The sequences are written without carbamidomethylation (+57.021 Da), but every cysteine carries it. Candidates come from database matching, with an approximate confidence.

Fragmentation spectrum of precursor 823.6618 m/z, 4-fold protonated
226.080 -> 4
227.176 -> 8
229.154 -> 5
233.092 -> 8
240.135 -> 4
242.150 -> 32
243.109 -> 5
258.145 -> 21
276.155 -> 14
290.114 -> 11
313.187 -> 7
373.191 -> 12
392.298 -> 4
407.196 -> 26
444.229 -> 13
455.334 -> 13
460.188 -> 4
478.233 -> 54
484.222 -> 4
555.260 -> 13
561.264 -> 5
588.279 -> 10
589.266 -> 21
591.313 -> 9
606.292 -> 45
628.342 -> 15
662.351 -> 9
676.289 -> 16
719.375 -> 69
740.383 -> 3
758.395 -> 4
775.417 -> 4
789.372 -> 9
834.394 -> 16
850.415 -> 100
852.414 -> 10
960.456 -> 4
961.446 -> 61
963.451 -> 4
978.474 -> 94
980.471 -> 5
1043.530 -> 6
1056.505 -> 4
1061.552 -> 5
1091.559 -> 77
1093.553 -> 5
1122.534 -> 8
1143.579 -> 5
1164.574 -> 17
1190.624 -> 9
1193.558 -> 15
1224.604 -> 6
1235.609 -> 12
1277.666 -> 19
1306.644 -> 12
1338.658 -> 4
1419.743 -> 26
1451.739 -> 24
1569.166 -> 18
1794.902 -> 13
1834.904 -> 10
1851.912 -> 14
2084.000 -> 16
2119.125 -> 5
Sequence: VKQNCGFKVYNLGTGQGYSVLQMIQAMEK
Probability correct: 0.99
Alternatives: nothing close
Modifications: only the fixed ones
Elemental formula: C144H231N39O43S3
Theoretical neutral mass: 3290.6250 Da
Error: -2.1 ppm
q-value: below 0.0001
Protein match: UDP-glucose 4-epimerase (G4VEM1)
Peak annotations:
ion	m/z
internal LQ	242.15
internal QN	243.11
y2-H2O	258.15
y2	276.16
internal IQA	313.19
internal LQM	373.19
y3	407.20
internal MIQA	444.23
internal QAME	460.19
y4	478.23
y5-H2O	588.28
y5-NH3	589.27
y5	606.29
y6	719.38
b7	834.39
y7	850.42
y8-H2O	960.46
y8-NH3	961.45
y8	978.47
b9	1061.55
y9	1091.56
y10	1190.62
y11	1277.67
b11	1338.66
b12	1451.74
b16	1794.90
b17-NH3	1834.90
b17	1851.91
b19-H2O	2084.00

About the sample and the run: The biological material was derived from Schistosoma mansoni. enzyme=trypsin.